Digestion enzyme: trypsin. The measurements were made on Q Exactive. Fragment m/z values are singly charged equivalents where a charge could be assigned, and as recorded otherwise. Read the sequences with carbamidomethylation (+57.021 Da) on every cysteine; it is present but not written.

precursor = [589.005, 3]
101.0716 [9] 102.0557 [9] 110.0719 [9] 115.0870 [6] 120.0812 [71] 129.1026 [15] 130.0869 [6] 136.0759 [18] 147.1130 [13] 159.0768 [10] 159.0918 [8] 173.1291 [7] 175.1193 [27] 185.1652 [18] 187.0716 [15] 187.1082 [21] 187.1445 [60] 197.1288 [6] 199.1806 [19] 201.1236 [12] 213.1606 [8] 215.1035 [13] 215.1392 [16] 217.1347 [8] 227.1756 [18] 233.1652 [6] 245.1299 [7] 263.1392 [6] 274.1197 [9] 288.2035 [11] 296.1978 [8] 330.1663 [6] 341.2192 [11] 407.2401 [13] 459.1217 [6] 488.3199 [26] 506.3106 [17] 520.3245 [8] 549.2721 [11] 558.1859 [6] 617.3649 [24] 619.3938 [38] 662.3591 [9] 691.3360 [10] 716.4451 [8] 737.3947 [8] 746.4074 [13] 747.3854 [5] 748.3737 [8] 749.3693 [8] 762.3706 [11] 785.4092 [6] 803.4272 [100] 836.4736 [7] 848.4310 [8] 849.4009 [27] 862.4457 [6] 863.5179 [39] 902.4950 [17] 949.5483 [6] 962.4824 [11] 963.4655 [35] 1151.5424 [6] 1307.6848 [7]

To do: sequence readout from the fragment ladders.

Precursor m/z = 589.005, charge = 3+, neutral mass = 1763.993 Da.

Stepping through the y ions from the C-terminus, beginning from water plus a proton (19.018):
y1 175.1193: +156.1015 = R
y2 288.2035: +113.0842 = L/I
y4 488.3199: +200.1164 = maybe L/I + S, or T + V; order not shown
y5 617.3649: +129.0450 = E
y6 746.4074: +129.0425 = E
y7 803.4272: +57.0198 = G
y8 902.4950: +99.0678 = V
Remainder from the last y ion to MH+: 862.51 = an unread stretch

b series from the N-terminal end, starting value H+ (1.007):
b2 213.1606: +212.1533 = maybe L/I + V; order not shown
b4 407.2401: +194.0795 = maybe G + H; order not shown
b5 506.3106: +99.0705 = V
b6 619.3938: +113.0832 = L/I
b7 716.4451: +97.0513 = P
b8 863.5179: +147.0728 = F

Result: <gap 212.1533><gap 194.0795>VLPFVGEE<gap 200.1164>LR, incomplete where a mass is shown. L stands for leucine or isoleucine, which have the same mass.

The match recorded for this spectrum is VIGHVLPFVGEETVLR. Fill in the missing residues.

VI accounts for the 212.1533 gap (calc. 212.152).
GH accounts for the 194.0795 gap (calc. 194.080).
TV accounts for the 200.1164 gap (calc. 200.116).
Whole peptide: calculated 1763.993 Da, measured 1763.993.

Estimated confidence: 99%
Peak annotations: 102.0557 [immonium E], 110.0719 [immonium H], 120.0812 [immonium F], 159.0768 [GE-CO internal], 173.1291 [TV-CO internal], 175.1193 [y1], 185.1652 [a2], 187.0716 [GE internal], 201.1236 [TV internal], 213.1606 [b2], 217.1347 [PF-CO internal], 245.1299 [PF internal], 288.2035 [y2], 330.1663 [ETV internal], 407.2401 [b4], 488.3199 [y4], 506.3106 [b5], 617.3649 [y5], 619.3938 [b6], 716.4451 [b7], 746.4074 [y6], 785.4092 [y7-H2O], 803.4272 [y7], 863.5179 [b8], 902.4950 [y8]